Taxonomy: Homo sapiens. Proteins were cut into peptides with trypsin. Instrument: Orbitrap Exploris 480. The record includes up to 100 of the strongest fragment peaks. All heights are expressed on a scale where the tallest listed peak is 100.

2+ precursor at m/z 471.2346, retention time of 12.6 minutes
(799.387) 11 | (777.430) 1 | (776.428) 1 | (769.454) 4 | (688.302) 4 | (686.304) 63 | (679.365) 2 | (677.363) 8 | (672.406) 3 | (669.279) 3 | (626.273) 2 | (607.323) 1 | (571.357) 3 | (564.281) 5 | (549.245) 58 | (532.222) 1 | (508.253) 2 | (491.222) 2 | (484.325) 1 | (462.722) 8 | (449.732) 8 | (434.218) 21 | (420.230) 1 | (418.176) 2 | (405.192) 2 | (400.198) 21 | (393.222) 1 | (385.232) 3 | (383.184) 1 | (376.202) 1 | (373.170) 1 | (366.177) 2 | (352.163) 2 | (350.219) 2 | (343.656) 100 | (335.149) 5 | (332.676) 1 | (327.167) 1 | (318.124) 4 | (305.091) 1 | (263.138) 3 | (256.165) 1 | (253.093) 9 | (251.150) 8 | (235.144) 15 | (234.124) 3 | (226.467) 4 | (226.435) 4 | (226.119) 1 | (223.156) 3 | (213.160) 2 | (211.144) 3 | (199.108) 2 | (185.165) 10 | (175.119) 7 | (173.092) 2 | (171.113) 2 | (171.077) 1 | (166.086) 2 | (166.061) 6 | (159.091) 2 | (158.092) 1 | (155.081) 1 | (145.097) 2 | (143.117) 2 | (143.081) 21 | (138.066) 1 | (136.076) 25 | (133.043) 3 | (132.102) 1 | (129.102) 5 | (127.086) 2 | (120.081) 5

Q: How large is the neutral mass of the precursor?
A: 940.455 Da [(m/z − 1.00728) × 2].

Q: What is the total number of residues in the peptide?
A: 7 amino acid residues.

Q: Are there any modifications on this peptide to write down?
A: Yes, the peptide carries carbamylation on the N-terminus and carbamidomethylation on C6.

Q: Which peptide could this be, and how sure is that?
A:
  [+43.0058]-VIHDVC[+57.0215]R - fairly confident, 90%

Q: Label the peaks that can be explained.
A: 175.119 = y1 +R, 335.149 = y2 +C[+57.0215], 434.218 = y3 +V, 549.245 = y4 +D, 686.304 = y5 +H, 343.656 = y5^2, 799.387 = y6 +I, 400.198 = y6^2, 143.081 = b1 +[+43.0058]-V, 256.165 = b2 +I, 393.222 = b3 +H, 508.253 = b4 +D, 607.323 = b5 +V, 158.092 = y1-17, 318.124 = y2-17, 532.222 = y4-17, 669.279 = y5-17, 462.722 = precursor-17^2, 223.156 = int(IH-28), 251.150 = int(IH), 253.093 = int(HD), 352.163 = int(HDV), 366.177 = int(IHD), 133.043 = immonium C(cam)